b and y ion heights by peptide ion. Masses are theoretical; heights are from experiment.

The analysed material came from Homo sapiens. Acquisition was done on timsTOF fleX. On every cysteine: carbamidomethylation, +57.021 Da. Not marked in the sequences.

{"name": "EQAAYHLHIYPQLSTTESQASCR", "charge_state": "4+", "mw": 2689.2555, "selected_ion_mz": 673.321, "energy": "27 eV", "peakList": [[247.113, 756, "y4++"], [335.150, 408, "y2"], [422.182, 443, "y3"], [475.728, 504, "b8++"], [493.219, 895, "y4"], [621.277, 321, "y5"], [662.328, 721, "b11++"], [708.309, 521, "y6"], [726.357, 504, "b12++"], [782.899, 999, "b13++"], [826.415, 582, "b14++"], [837.352, 487, "y7"], [938.400, 356, "y8"], [991.984, 478, "b17++"], [1039.447, 374, "y9"], [1063.532, 678, "b9"], [1099.529, 487, "b19++"], [1239.563, 408, "y11"]]}

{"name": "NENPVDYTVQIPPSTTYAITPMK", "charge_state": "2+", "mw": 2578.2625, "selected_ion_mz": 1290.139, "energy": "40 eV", "peakList": [[476.254, 999, "y4"], [669.284, 784, "b6"], [933.395, 771, "b8"], [1032.463, 493, "b9"], [1273.606, 303, "b11"], [1306.671, 443, "y12"], [1646.882, 632, "y15"]]}

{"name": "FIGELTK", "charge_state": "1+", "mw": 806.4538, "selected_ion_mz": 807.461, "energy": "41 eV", "peakList": [[261.160, 876, "b2"], [447.224, 876, "b4"], [490.287, 722, "y4"], [547.309, 584, "y5"], [560.308, 999, "b5"], [661.356, 692, "b6"]]}

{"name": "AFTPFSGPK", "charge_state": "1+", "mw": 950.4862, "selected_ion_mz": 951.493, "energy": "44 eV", "peakList": [[301.187, 511, "y3"], [388.219, 868, "y4"], [535.287, 619, "y5"], [564.282, 880, "b5"], [632.340, 999, "y6"], [708.335, 369, "b7"], [733.388, 547, "y7"]]}

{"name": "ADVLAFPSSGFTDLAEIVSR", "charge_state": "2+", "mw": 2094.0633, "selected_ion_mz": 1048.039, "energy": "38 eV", "peakList": [[399.224, 346, "b4"], [470.261, 530, "b5"], [474.303, 307, "y4"], [617.329, 423, "b6"], [674.383, 999, "y6"], [945.468, 300, "b10"], [1193.584, 338, "b12"], [1478.749, 415, "y14"]]}

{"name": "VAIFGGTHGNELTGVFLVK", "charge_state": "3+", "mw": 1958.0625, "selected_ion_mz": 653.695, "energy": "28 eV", "peakList": [[284.197, 288, "b3"], [431.265, 308, "b4"], [662.424, 212, "y6"], [736.399, 180, "y14++"], [763.471, 180, "y7"], [764.910, 280, "y15++"], [783.415, 132, "b8"], [838.444, 999, "y16++"], [876.555, 156, "y8"], [894.986, 436, "y17++"], [930.504, 639, "y18++"], [1083.522, 368, "b11"]]}